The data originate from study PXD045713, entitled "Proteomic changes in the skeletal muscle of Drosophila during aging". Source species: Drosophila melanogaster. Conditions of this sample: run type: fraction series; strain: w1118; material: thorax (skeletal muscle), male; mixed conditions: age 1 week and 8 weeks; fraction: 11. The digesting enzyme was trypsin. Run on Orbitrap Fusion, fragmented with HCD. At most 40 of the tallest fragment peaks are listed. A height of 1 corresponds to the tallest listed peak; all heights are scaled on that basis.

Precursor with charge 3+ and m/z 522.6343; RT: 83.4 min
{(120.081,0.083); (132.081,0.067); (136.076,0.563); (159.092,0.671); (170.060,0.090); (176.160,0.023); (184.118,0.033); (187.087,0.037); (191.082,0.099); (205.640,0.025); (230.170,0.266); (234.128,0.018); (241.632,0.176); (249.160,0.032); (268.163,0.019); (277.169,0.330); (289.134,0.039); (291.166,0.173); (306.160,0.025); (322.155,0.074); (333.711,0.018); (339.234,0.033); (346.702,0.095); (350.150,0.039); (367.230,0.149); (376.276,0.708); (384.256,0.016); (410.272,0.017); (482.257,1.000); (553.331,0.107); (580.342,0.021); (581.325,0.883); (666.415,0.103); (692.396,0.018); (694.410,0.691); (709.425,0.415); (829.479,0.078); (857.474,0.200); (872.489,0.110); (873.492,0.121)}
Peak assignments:
imm(F) 120.081
imm(Y) 136.076
imm(W) 159.092
b1²⁺ 184.118
tag ion 230.170
b2²⁺ 241.632
b3²⁺ 291.166
int(YW-CO) 322.155
a1 339.234
y3-NH3²⁺ 346.702
int(YW) 350.150
b1 367.230
y1 376.276
b2 482.257
a3 553.331
b3 581.325
a4 666.415
y3-NH3 692.396
b4 694.410
y3 709.425
a5 829.479
b5 857.474
y4 872.489
y4 isotope 873.492
Proposed peptide: [TMT6plex]-HDVLYWFK[TMT6plex] (secure)
Modified residues: a TMT 6/10/11-plex tag on the N-terminus and a TMT 6/10/11-plex tag on K8; Elemental formula: C72[13C]8H114N14[15N]2O16; Calculated mass: 1564.8808 Da; Error: +0.2 ppm; Share of listed intensity explained: 89%; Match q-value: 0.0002; Precursor neutral mass: 1564.881 Da